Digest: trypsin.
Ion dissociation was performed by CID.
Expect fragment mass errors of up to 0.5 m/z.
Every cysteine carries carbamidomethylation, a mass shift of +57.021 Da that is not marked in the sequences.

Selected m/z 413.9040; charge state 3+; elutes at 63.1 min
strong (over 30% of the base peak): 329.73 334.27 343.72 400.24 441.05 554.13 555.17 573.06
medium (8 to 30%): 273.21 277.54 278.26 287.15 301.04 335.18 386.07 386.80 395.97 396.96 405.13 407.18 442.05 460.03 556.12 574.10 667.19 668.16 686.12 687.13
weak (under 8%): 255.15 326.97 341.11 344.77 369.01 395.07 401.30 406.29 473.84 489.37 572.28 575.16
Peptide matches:
1. TKDDILLFFK [0.50]
2. SKEDILLFFK [0.50]
Neutral mass: 1238.690 Da
Peak identities under the best match:
* 277.54 = y4(2+)
* 287.15 = b5(2+)
* 326.97 = b3-H2O
* 334.27 = y5(2+)
* 343.72 = b6(2+)
* 400.24 = b7(2+)
* 441.05 = y3
* 460.03 = b4
* 473.84 = b8(2+)
* 554.13 = y4
* 555.17 = y4 iso1
* 573.06 = b5
* 574.10 = b5 iso1
* 667.19 = y5
* 668.16 = y5 iso1
* 686.12 = b6
* 687.13 = b6 iso1